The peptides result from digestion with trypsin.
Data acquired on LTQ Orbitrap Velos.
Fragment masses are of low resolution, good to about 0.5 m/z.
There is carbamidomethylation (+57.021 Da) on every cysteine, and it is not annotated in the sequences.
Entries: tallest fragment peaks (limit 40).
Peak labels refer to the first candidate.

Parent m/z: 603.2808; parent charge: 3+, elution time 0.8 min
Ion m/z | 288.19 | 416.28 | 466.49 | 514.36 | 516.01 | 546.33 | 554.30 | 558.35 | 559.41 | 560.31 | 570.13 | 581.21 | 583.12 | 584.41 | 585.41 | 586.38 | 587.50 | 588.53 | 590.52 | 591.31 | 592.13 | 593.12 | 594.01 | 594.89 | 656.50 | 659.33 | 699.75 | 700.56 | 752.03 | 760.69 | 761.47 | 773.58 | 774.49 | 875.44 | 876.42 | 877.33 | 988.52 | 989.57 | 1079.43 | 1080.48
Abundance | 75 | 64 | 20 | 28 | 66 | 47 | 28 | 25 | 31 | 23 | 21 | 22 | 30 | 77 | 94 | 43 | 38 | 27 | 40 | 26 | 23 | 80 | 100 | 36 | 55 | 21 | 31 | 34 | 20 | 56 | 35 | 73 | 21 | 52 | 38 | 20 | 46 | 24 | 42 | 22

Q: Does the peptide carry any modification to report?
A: No, nothing to report.

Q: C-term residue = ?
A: That is arginine (R).

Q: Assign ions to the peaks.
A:
mz,ion
288.19,y2 +IR
466.49,y8^2
656.50,y11^2 +HNE
699.75,y12^2 +S
773.58,y13^2 +F
516.01,y13^3
554.30,y14^3 +D
1079.43,b9
760.69,b13^2
752.03,b13-18^2
1080.48,b9 13C

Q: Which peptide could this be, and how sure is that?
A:
- FDFSHNEAMKPSEIR, high